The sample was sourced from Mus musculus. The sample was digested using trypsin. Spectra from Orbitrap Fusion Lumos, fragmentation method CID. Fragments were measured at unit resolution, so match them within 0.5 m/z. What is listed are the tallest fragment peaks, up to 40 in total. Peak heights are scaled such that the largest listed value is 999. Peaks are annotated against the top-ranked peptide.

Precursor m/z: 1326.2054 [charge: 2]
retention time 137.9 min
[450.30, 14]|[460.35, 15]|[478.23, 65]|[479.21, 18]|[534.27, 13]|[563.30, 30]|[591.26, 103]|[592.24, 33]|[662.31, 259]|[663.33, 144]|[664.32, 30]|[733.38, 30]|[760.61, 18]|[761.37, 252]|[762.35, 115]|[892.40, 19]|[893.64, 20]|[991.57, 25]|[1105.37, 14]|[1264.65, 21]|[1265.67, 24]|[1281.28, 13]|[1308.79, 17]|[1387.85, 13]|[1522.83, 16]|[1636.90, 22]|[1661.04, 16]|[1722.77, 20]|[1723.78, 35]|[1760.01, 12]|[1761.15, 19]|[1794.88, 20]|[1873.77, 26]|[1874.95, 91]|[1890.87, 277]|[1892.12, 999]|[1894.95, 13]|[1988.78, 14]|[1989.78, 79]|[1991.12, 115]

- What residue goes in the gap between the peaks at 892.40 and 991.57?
  The distance between the peaks is 99.17, which fits the residue mass of valine (V), 99.07.

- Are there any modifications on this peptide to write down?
  Yes - a TMT 6/10/11-plex tag on the N-terminus and carbamidomethylation on C13.

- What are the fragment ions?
  a2	450.30
b2	478.23
b2 iso1	479.21
y4	534.27
a3	563.30
b3	591.26
b3 iso1	592.24
b4	662.31
y5	663.33
y5 iso1	664.32
a5	733.38
b5	761.37
b5 iso1	762.35
y7	892.40
y8	991.57
y10	1264.65
y15	1722.77
y17	1890.87

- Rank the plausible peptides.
  [TMT6plex]-TFIAVPASNSGLC[Carbamidomethyl]IVNDELFVR
Posterior probability: 0.99
Could also be: none in contention